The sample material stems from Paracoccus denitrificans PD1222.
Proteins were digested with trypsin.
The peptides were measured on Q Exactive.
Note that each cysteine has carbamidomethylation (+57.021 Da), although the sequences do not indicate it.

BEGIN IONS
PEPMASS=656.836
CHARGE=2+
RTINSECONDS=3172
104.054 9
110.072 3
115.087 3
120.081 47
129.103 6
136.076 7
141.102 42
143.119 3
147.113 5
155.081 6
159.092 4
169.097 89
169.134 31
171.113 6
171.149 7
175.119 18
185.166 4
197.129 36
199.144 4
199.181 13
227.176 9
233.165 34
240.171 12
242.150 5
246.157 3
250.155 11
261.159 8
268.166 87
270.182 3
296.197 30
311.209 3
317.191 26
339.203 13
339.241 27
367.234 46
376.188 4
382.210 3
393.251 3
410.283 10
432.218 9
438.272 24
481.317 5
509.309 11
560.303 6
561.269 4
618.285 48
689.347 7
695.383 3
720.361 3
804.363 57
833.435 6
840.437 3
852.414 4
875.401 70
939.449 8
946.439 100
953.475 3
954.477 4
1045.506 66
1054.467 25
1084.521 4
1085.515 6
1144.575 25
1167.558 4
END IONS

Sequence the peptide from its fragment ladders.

At charge 2+, a precursor m/z of 656.836 gives a neutral mass of 1311.657 Da.

We read the y series from the C-terminus, starting from water plus a proton (19.018):
y1 175.119: +156.101 = R
y2 246.157: +71.038 = A
y3 317.191: +71.034 = A
y4 432.218: +115.027 = D
y5 561.269: +129.051 = E
y6 618.285: +57.016 = G
y7 804.363: +186.078 = W
y8 875.401: +71.038 = A
y9 946.439: +71.038 = A
y10 1045.506: +99.067 = V
y11 1144.575: +99.069 = V
Subtract the last y ion from the whole peptide (MH+): 168.09 = maybe A + P; order not shown

b fragments, read from the N-terminus, starting with one proton (1.007):
b2 169.097: +168.090 = maybe A + P; order not shown
b3 268.166: +99.069 = V
b4 367.234: +99.068 = V
b5 438.272: +71.038 = A
b6 509.309: +71.037 = A
b7 695.383: +186.074 = W

So far the sequence reads [168.090 Da]VVAAWGEDAAR, with masses in place of the unread parts.

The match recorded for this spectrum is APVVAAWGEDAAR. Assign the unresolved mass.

The gap of 168.090 is AP, calculated 168.090.
Its calculated mass is 1311.657 Da, and the precursor gives 1311.657.

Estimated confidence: secure, 99%
Annotation: 141.102 a2, 143.119 int VA-CO, 159.092 imm. W, 169.097 b2, 169.134 int PV-CO, 171.113 int VA, 171.149 int VV-CO, 175.119 y1, 197.129 int PV, 199.144 int VV, 240.171 a3, 242.150 int VAA, 246.157 y2, 250.155 b3-H2O, 268.166 b3, 270.182 int VVA, 296.197 int PVV, 317.191 y3, 339.241 a4, 367.234 b4, 432.218 y4, 438.272 b5, 481.317 a6, 509.309 b6, 561.269 y5, 618.285 y6, 695.383 b7, 804.363 y7, 875.401 y8, 946.439 y9, 1045.506 y10, 1144.575 y11
Likely also present: FLDSYEGADGIK, charge 2, m/z 657.81; its peaks: 147.113 y1, 261.159 b2, 376.188 b3, 560.303 y6, 689.347 y7, 852.414 y8, 939.449 y9, 1054.467 y10, 1167.558 y11